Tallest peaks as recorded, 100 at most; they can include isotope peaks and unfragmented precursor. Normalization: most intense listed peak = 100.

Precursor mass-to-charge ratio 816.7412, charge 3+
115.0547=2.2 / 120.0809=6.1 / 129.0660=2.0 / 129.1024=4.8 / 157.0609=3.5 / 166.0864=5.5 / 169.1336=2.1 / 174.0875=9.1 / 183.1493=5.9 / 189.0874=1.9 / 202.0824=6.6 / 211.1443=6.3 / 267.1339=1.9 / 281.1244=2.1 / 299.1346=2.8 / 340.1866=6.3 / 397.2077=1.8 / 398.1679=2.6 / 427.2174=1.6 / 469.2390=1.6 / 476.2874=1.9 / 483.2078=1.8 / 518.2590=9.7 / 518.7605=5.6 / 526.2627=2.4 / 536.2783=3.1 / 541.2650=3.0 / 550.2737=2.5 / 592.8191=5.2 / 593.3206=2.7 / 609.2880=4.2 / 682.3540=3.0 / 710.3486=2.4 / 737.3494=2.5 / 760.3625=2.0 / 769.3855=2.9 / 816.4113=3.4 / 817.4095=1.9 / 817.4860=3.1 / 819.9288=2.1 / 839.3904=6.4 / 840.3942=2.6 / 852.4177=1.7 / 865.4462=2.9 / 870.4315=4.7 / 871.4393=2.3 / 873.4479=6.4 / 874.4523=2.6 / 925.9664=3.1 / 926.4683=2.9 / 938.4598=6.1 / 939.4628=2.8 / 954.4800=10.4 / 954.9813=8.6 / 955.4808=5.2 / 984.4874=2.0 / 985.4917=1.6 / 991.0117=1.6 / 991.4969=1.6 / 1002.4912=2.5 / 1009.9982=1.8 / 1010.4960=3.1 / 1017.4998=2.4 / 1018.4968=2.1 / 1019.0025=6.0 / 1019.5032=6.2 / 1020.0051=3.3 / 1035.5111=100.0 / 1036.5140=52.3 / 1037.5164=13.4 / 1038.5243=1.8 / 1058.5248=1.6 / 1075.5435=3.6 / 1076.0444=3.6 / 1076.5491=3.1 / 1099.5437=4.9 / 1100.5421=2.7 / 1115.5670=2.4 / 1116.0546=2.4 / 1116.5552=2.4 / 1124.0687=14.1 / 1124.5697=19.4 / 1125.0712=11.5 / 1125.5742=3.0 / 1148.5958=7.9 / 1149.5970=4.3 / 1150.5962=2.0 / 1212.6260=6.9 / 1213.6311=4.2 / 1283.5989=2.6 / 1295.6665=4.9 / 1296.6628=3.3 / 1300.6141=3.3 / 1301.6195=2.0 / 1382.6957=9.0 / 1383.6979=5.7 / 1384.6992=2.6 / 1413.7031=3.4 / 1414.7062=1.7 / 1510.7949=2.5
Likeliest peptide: NSPLEGPDQKSFIPVERAESTF, confident
Modifications: none; Chemical formula: C108H166N28O37; Theoretical neutral mass: 2447.1969 Da; Mass error: +2.0 ppm; Matched intensity: 81%; Bond coverage: 17 of 21; Order not shown by the fragments: N1-S2, P7-D8, R17-A18, E19-S20
Assigned peaks: imm(F) (120.0809), y(1) (166.0864), a(2) (174.0875), int(PL-28) (183.1493), int(ST) (189.0874), b(2) (202.0824), int(PL) (211.1443), y(2) (267.1339), b(3)-18 (281.1244), b(3) (299.1346), int(PLE) (340.1866), int(PLEG) (397.2077), int(GPDQ) (398.1679), int(SPLE) (427.2174), int(PDQK) (469.2390), int(KSFI) (476.2874), y(4) (483.2078), y(9)(2+) (518.2590), y(9)(2+)+i (518.7605), b(5) (541.2650), int(PLEGPD) (609.2880), int(PVERAE) (682.3540), y(6) (710.3486), y(14)(2+) (819.9288), y(7) (839.3904), y(7)+i (840.3942), y(16)(2+) (925.9664), y(16)(2+)+i (926.4683), y(8) (938.4598), y(8)+i (939.4628), y(17)(2+) (954.4800), y(17)(2+)+i (954.9813), y(17)(2+)+2i (955.4808), y(18)-18(2+) (1009.9982), y(18)-17(2+) (1010.4960), y(9)-18 (1017.4998), y(9)-18+i (1018.4968), y(18)(2+) (1019.0025), y(18)(2+)+i (1019.5032), y(18)(2+)+2i (1020.0051), y(9) (1035.5111), y(9)+i (1036.5140), y(9)+2i (1037.5164), y(9)+3i (1038.5243), y(19)(2+) (1075.5435), y(19)(2+)+i (1076.0444), y(19)(2+)+2i (1076.5491), y(20)(2+) (1124.0687), y(20)(2+)+i (1124.5697), y(20)(2+)+2i (1125.0712), y(20)(2+)+3i (1125.5742), y(10) (1148.5958), y(10)+i (1149.5970), y(10)+2i (1150.5962), b(12)-17 (1283.5989), y(11) (1295.6665), y(11)+i (1296.6628), b(12) (1300.6141), b(12)+i (1301.6195), y(12) (1382.6957), y(12)+i (1383.6979), y(12)+2i (1384.6992), b(13) (1413.7031), b(13)+i (1414.7062), y(13) (1510.7949)

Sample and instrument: organism=Homo sapiens. Experimental condition: extract: HLA-I bound peptides (immunoprecipitation). The peptides were not produced by a protease digestion step. Measured on Orbitrap Fusion Lumos (HCD).